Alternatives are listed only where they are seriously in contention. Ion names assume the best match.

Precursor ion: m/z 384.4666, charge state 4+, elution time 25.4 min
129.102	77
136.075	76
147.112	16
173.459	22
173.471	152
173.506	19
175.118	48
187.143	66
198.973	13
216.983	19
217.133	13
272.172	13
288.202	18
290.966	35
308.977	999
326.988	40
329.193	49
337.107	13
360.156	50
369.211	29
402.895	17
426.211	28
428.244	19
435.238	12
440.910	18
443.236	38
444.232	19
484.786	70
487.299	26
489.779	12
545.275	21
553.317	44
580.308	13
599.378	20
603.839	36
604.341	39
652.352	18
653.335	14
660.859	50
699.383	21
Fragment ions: 175.118 = y1+, 288.202 = y2+, 487.299 = y4+, 699.383 = y6+, 428.244 = y7++, 484.786 = y8++, 553.317 = y9++, 369.211 = y9+++, 603.839 = y10++, 402.895 = y10+++, 660.859 = y11++, 440.910 = y11+++, 652.352 = y11-NH3++, 187.143 = a2+, 604.341 = y10++ M+1
Best hit: TINTHLRPDQAIR (99%)
PTMs: none | Calculated monoisotopic mass: 1533.8376 Da | Backbone bonds with an ion: 9 of 12 | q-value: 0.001 | Neutral mass: 1533.837 Da

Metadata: The sample derives from Sus scrofa. Experimental condition: material: small intestinal submucosa; treatment: decellularized (commercial). For digestion, trypsin was used. MS/MS acquired on Orbitrap Fusion.